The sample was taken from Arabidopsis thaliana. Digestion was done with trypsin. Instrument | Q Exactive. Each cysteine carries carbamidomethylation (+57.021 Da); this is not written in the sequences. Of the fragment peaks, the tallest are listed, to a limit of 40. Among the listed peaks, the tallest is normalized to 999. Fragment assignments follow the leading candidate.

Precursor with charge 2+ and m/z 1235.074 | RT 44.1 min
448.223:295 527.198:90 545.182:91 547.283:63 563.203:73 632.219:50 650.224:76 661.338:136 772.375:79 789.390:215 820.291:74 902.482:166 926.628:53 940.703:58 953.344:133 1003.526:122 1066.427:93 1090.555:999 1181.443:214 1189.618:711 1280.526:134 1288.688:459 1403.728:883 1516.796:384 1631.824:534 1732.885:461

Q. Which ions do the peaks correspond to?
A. 448.223 y3, 545.182 b6-18, 547.283 y4, 563.203 b6, 632.219 b7-18, 650.224 b7, 661.338 y5, 772.375 y6-17, 789.390 y6, 820.291 b9-18, 902.482 y7, 953.344 b10, 1003.526 y8, 1066.427 b11, 1090.555 y9, 1181.443 b12, 1189.618 y10, 1280.526 b13, 1288.688 y11, 1403.728 y12, 1516.796 y13, 1631.824 y14, 1732.885 y15

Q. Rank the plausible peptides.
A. SGESSDSSTDLDVVSTIQNVWDK - 99%

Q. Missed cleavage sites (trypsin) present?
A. Zero.